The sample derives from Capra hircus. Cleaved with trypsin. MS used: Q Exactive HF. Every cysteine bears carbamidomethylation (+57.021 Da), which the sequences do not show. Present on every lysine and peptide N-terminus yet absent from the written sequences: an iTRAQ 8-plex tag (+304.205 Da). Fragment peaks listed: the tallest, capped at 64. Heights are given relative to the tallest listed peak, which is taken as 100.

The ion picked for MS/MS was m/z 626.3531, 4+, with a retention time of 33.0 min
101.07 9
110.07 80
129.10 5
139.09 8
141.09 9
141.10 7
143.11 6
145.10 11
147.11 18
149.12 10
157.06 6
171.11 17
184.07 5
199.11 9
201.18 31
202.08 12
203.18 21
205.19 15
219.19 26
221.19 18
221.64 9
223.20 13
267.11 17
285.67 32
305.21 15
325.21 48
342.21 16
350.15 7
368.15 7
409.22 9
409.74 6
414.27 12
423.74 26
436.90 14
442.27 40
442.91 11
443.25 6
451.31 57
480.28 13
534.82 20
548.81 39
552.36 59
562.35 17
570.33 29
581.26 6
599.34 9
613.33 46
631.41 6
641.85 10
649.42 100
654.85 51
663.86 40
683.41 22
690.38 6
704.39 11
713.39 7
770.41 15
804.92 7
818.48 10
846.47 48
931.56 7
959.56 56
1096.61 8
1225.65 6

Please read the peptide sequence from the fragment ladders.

The precursor at m/z 626.3531 with charge 4+ has a neutral mass of 2501.383 Da.

y series, reading in from the C-terminus, initial value water plus a proton (19.018):
y1 451.31: +432.29 = K(+304.21)
y2 552.36: +101.05 = T
y3 649.42: +97.06 = P
What is left from the last y ion to MH+: 1852.97 = a stretch of undetermined residues

b ladder, starting at 1.007 for a proton, read from the N-terminus:
b1 442.27: +441.26 = H with the terminal +304.21
b2 570.33: +128.06 = Q
b3 683.41: +113.08 = L/I
b4 846.47: +163.06 = Y
b5 959.56: +113.09 = L/I
b6 1096.61: +137.05 = H
b7 1225.65: +129.04 = E

The complement of y 649.42 lies 628.33 from b 1225.65: a stretch of undetermined residues

Combined: HQLYLHE[gap 628.33]PTK. These steps give only the mass of each gap. L = Leu or Ile.

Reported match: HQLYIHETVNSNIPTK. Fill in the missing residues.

TVNSNI weighs 628.318, for the gap of 628.33.
Whole peptide: calculated 2501.385 Da, measured 2501.383.

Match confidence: almost certain
Peak assignments:
| m/z | ion |
|---|---|
| 101.07 | imm. Q |
| 110.07 | imm. H |
| 171.11 | internal-PT-CO |
| 184.07 | internal-NS-H2O |
| 199.11 | internal-PT |
| 202.08 | internal-NS |
| 221.64 | b1^2 |
| 267.11 | internal-HE |
| 285.67 | b2^2 |
| 305.21 | intact tag |
| 325.21 | y3^2 |
| 342.21 | b3^2 |
| 350.15 | internal-HET-H2O |
| 368.15 | internal-HET |
| 409.22 | b7^3 |
| 414.27 | a1 |
| 423.74 | b4^2 |
| 442.27 | b1 |
| 442.91 | b8^3 |
| 451.31 | y1 |
| 480.28 | b5^2 |
| 548.81 | b6^2 |
| 552.36 | y2 |
| 570.33 | b2 |
| 613.33 | b7^2 |
| 631.41 | y3-H2O |
| 649.42 | y3 |
| 654.85 | b8-H2O^2 |
| 663.86 | b8^2 |
| 683.41 | b3 |
| 704.39 | b9-H2O^2 |
| 713.39 | b9^2 |
| 770.41 | b10^2 |
| 804.92 | b11-H2O^2 |
| 818.48 | a4 |
| 846.47 | b4 |
| 931.56 | a5 |
| 959.56 | b5 |
| 1096.61 | b6 |
| 1225.65 | b7 |